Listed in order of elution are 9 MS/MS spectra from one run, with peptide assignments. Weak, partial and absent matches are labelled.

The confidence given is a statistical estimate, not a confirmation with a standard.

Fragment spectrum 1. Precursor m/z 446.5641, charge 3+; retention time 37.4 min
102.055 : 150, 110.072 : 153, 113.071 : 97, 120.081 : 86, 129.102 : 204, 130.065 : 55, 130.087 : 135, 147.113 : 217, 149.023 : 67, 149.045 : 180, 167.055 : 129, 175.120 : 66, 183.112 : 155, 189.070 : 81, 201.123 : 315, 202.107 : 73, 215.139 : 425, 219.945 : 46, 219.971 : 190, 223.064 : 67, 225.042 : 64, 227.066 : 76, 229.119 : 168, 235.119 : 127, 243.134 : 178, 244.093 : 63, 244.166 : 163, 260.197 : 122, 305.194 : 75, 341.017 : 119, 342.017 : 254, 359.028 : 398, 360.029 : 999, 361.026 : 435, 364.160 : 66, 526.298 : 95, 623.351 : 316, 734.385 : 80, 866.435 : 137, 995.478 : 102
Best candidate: LEVEDQPHELK via the M+1 peak
P(correct): 99%
Share of listed intensity explained: 34%; Protein's organism: Drosophila melanogaster; Order not fixed by the main ion series: L1-E2, D5-Q6, H8-E9
Identified fragments:
ion	m/z
a2	215.139
y5	623.351
y1	147.113
y1-H2O	129.102
b2	243.134
immonium H	110.072
immonium E	102.055
y7	866.435
y1-NH3	130.087
y2	260.197
y8	995.478
y4	526.298
y6-NH3	734.385
internal PHE	364.160

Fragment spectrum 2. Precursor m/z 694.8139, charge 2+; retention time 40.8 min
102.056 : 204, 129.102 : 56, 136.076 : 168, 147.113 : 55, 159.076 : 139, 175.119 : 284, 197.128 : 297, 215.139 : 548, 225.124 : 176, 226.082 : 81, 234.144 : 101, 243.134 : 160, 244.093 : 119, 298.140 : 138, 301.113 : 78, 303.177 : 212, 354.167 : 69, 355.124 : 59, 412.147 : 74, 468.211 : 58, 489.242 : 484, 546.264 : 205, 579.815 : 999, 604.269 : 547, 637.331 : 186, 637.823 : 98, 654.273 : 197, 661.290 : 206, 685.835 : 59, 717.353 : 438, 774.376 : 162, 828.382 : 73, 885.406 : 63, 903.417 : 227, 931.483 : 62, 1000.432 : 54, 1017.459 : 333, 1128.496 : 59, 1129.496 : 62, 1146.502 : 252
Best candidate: ELENE(+57.02)LDGEQR
P(correct): 75%
Identified fragments:
ion	m/z
a2	215.139
y5	604.269
y4	489.242
y6	717.353
y8	1017.459
y1	175.119
y9	1146.502
y7	903.417
y2	303.177
a1	102.056
b5-H2O	654.273
b2-H2O	225.124
b2	243.134
internal EN	244.093
internal EN-H2O	226.082
internal NE(+57.02)	301.113
b3-H2O	354.167
y7-H2O	885.406
y9-H2O M+1	1129.496
y9-H2O	1128.496
b4-H2O	468.211
y8-NH3	1000.432

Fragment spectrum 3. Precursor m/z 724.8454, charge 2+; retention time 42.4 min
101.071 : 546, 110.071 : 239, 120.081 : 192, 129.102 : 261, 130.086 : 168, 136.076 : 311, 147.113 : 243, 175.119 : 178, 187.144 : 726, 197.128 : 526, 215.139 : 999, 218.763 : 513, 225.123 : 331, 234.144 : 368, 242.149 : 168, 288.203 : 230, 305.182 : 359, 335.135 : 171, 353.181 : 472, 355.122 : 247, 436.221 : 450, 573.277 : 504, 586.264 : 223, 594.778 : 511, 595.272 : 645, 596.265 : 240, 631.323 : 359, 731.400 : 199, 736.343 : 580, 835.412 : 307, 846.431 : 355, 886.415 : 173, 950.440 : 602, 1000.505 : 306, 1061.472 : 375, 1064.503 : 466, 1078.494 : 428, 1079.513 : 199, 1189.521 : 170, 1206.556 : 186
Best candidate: no confident match

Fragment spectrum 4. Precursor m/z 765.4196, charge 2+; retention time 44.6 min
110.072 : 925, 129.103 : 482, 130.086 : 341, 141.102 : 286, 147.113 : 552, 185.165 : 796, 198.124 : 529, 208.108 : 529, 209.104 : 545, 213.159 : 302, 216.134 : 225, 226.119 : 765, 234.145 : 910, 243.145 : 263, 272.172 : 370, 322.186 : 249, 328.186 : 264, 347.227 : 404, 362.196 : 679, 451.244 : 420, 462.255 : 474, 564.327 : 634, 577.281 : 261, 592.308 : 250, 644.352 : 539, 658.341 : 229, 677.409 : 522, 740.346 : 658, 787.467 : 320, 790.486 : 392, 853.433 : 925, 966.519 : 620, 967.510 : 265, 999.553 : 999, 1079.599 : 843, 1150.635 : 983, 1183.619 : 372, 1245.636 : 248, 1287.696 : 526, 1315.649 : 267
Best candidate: GK(+57.02)HALIIYDDLSK
P(correct): 45%
Alternatives: (+57.02)-GKHALIIYDDLSK [25%]
Identified fragments (top candidate):
ion	m/z
y10	1150.635
immonium H	110.072
y7	853.433
y2	234.145
y9	1079.599
b2-NH3	226.119
b3-H2O	362.196
y6	740.346
b5	564.327
y8	966.519
y1	147.113
internal HA	209.104
y11^2	644.352
y11	1287.696
b6	677.409
y1-H2O	129.103
y4	462.255
b4	451.244
y3	347.227
b7	790.486
b10	1183.619
y1-NH3	130.086
b2	243.145
y5	577.281
b10^2	592.308
internal HAL	322.186
y2-H2O	216.134

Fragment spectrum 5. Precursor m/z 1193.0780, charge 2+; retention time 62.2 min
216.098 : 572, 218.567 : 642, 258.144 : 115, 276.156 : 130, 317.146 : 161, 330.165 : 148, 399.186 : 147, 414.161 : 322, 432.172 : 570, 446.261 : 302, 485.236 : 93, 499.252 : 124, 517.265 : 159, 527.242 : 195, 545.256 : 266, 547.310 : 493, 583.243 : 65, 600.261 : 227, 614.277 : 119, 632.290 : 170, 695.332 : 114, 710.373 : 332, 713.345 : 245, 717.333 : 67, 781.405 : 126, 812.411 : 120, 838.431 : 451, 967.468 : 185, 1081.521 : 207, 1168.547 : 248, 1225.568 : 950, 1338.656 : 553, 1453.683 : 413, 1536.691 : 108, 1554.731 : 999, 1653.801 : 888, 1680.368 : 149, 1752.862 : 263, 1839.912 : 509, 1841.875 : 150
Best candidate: SQTDISVVTDLGSNEGAYTGLEK via the M+1 peak
P(correct): 99%
Share of listed intensity explained: 84%; Protein's organism: Drosophila melanogaster; Order not fixed by the main ion series: S1-Q2, G20-L21, E22-K23
Identified fragments:
ion	m/z
y15	1554.731
y12	1225.568
y16	1653.801
b2	216.098
b4	432.172
y13	1338.656
y18	1839.912
y5	547.310
y8	838.431
y14	1453.683
y6	710.373
b4-H2O	414.161
y4	446.261
b5	545.256
y17	1752.862
y11	1168.547
b7-H2O	713.345
y10	1081.521
b5-H2O	527.242
y9	967.468
b6	632.290
b3	317.146
a5	517.265
internal TDI	330.165
y2	276.156
y7	781.405
b8-H2O	812.411
b6-H2O	614.277
y2-H2O	258.144

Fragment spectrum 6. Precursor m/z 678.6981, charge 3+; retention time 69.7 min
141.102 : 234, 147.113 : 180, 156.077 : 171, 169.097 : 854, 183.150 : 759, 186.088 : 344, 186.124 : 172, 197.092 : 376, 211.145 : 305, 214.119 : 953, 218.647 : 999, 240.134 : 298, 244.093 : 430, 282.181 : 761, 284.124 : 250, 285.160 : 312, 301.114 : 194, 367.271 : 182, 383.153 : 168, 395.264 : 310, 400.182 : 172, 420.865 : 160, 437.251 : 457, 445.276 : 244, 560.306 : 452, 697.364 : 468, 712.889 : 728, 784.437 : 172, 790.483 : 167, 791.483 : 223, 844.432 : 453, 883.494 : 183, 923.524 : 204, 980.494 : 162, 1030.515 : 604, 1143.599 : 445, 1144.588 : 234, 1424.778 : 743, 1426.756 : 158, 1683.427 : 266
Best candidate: VNADPIPAIIWFHN(+0.98)GAAVK
P(correct): 98%
Share of listed intensity explained: 73%; Order not fixed by the main ion series: V1-N2, P5-I6, P7-I9, G15-V18
Identified fragments:
ion	m/z
b2	214.119
internal PA	169.097
internal IPA	282.181
internal PI-CO	183.150
y13	1424.778
y13^2	712.889
y9	1030.515
y7	697.364
y8	844.432
y6	560.306
y10	1143.599
internal N(+0.98)GA	244.093
b2-NH3	197.092
internal NA	186.088
b3	285.160
internal IPAI	395.264
internal PI	211.145
internal ADP	284.124
y5	445.276
internal PA-CO	141.102
internal NAD	301.114
y1	147.113
a2	186.124
b4	400.182
b4-NH3	383.153

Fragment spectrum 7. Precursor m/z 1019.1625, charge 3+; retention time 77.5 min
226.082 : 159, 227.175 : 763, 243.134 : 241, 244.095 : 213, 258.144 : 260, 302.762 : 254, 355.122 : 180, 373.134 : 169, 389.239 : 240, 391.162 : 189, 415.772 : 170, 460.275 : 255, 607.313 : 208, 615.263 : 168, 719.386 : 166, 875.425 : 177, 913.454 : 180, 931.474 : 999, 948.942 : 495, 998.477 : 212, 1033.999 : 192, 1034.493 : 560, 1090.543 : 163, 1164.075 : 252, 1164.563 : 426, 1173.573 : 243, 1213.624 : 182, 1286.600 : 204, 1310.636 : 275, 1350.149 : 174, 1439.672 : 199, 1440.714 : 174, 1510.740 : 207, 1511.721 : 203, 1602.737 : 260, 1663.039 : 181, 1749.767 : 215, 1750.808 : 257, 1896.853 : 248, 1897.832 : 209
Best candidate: LLEENEFLAVFFYEHNQPDSTAALEK via the M+1 peak
P(correct): 95%
Share of listed intensity explained: 71%; Protein's organism: Drosophila melanogaster; Order not fixed by the main ion series: E4-E6, A9-V10, P18-D19, S20-A22, L24-K26
Identified fragments:
ion	m/z
y9	931.474
b2	227.175
y18^2 M+1	1034.493
y16^2	948.942
y12	1310.636
y2-H2O	258.144
y14	1602.737
y4	460.275
y20^2	1164.075
y16	1896.853
y11	1173.573
internal LE	243.134
y3	389.239
internal EN	244.095
b16^2	998.477
y13	1439.672
y18^2	1033.999
internal NEF	391.162
internal EEN-H2O	355.122
y9-H2O	913.454
b7	875.425
y23^2	1350.149
internal EEN	373.134
y7	719.386
y19^2	1090.543
internal EN-H2O	226.082

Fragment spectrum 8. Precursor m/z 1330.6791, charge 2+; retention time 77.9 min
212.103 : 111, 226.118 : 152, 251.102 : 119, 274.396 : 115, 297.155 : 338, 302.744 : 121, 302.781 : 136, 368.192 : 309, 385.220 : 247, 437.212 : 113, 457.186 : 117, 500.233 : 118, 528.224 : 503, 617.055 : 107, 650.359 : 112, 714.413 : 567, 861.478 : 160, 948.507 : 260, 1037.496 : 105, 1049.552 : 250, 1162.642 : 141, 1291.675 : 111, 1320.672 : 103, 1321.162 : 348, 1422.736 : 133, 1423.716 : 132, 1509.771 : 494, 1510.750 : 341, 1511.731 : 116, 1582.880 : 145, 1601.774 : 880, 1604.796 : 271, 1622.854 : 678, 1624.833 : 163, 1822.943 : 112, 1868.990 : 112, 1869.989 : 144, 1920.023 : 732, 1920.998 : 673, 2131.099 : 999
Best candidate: APQAC(+57.02)PNPTVLSMELTSFPVLTER via the M+2 peak
P(correct): 99%
Share of listed intensity explained: 61%; Order not fixed by the main ion series: A1-Q3, P6-N7, T9-V10, P19-R24
Identified fragments:
ion	m/z
y19	2131.099
y17	1920.023
y14	1622.854
y6	714.413
b5	528.224
y13	1509.771
prec-NH3^2	1321.162
b3	297.155
b4	368.192
y8	948.507
y9	1049.552
y7	861.478
internal PQ	226.118
y10	1162.642
y12	1422.736
internal PQAC(+57.02)	457.186
y16	1822.943
internal PN	212.103
y11	1291.675
prec-H2O^2	1320.672

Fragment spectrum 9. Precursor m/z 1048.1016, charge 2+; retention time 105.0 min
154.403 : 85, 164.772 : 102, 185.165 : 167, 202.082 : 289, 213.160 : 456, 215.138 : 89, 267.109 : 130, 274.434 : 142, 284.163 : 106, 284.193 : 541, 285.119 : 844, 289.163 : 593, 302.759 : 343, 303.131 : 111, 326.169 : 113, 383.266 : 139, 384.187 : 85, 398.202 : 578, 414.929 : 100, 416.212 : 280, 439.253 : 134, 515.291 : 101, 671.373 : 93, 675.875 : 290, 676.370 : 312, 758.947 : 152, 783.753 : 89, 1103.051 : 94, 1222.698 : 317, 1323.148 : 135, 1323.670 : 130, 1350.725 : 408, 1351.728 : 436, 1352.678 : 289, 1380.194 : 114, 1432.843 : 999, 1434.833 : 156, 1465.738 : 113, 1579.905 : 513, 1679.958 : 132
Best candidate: NSTIVFPLPIDLITYFLK via the M+1 peak
P(correct): 90%
Share of listed intensity explained: 48%; Order not fixed by the main ion series: N1-S2, P7-L8, P9-I13, T14-K18
Identified fragments:
ion	m/z
y12	1432.843
b3-H2O	285.119
b4-H2O	398.202
y13	1579.905
internal IV	213.160
y10	1222.698
b2	202.082
b4	416.212
internal IV-CO	185.165
internal LPID	439.253
internal PID	326.169
b3	303.131
y5	671.373
internal TI	215.138

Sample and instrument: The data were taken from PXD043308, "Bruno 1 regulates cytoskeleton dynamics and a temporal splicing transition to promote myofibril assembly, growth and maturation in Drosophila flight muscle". The biological material was derived from Drosophila melanogaster. Proteolysis was carried out with trypsin. Spectra from Q Exactive HF, fragmentation method HCD.